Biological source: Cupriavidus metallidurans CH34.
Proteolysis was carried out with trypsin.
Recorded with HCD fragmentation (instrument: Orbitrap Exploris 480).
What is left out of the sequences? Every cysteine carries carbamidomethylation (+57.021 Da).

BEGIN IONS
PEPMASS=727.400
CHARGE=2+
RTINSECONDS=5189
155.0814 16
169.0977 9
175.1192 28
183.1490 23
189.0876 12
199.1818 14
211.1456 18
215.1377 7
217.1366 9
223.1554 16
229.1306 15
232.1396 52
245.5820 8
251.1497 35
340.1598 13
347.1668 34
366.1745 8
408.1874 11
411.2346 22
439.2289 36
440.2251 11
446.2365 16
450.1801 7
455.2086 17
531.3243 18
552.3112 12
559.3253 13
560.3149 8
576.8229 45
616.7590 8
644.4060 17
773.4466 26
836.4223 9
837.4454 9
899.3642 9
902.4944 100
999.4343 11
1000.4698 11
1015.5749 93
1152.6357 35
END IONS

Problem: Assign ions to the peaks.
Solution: 175.1192 is y1 +R, 531.3243 is y5, 644.4060 is y6 +L, 773.4466 is y7 +E, 902.4944 is y8 +E, 1015.5749 is y9 +I, 1152.6357 is y10 +H, 576.8229 is y10++, 189.0876 is b2 +TS, 439.2289 is b4 +IH, 552.3112 is b5 +I, 229.1306 is y2-NH3, 411.2346 is a4, 223.1554 is internal IH-CO, 251.1497 is internal IH

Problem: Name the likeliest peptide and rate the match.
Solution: TSIHIEELSVVAR, probability 0.90